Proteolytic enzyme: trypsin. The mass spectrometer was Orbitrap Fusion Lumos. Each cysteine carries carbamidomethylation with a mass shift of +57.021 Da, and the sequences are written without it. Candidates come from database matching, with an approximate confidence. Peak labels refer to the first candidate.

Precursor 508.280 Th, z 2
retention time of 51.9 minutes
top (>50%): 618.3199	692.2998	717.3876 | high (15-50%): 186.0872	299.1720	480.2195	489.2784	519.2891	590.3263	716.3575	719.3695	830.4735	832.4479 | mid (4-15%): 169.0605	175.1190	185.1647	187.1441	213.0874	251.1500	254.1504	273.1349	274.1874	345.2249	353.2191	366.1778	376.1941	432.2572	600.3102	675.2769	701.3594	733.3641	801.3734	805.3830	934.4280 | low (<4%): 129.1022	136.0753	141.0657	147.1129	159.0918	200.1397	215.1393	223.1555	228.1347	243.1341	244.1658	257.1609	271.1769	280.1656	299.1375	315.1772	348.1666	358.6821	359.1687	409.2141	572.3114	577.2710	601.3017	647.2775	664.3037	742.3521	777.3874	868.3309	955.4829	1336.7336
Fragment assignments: [(175.1190, "y1"), (376.1941, "y3"), (489.2784, "y4"), (618.3199, "y5"), (717.3876, "y6"), (830.4735, "y7"), (186.0872, "b2"), (299.1720, "b3"), (359.1687, "y3-NH3"), (600.3102, "y5-H2O"), (169.0605, "b2-NH3"), (271.1769, "a3"), (200.1397, "int(NI-CO)"), (215.1393, "int(EL-CO)"), (228.1347, "int(NI)"), (243.1341, "int(EL)")]
Top hit: ANIVELNSR
Match confidence: 99%
Modified residues: none
Chemical formula: C42H74N14O15
Theoretical neutral mass: 1014.5458 Da
Intensity explained: 44%
Backbone bonds with an ion: 6 of 8